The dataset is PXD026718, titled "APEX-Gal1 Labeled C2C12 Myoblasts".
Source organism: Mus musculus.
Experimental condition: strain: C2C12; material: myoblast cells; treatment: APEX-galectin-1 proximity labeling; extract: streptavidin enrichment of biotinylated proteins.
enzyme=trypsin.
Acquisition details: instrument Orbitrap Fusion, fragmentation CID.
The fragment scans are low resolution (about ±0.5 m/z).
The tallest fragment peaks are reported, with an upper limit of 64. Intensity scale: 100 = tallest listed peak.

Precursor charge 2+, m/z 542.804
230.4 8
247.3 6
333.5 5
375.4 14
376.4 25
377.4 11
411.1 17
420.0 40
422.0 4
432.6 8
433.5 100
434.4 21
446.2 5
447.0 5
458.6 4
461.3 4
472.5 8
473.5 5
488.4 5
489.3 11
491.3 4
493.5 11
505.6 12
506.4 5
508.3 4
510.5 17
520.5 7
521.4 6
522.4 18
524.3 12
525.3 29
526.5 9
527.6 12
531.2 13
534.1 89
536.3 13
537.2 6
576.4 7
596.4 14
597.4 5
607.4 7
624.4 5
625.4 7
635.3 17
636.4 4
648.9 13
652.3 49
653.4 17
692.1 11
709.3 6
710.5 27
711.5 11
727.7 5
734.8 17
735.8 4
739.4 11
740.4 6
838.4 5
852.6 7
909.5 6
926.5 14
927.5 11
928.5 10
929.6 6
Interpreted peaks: 247.3 (b2), 375.4 (b3), 376.4 (y1), 420.0 (y5++), 433.5 (y2), 434.4 (y2 iso1), 461.3 (a4), 489.3 (b4), 493.5 (y6++), 534.1 (parent-H2O++), 596.4 (y3), 597.4 (y3 iso1), 624.4 (a5), 635.3 (b5-NH3), 636.4 (b5-NH3 iso1), 652.3 (b5), 653.4 (b5 iso1), 709.3 (b6), 710.5 (y4), 711.5 (y4 iso1)
Ranked matches:
1. VFQNYGK(+229.16) (almost certain, 99%)
Modified residues: a TMT 6/10/11-plex tag on K7
Calculated monoisotopic mass: 1083.5916 Da
Bonds covered: 6 of 6
Organism: Mus musculus
Neutral mass: 1083.593 Da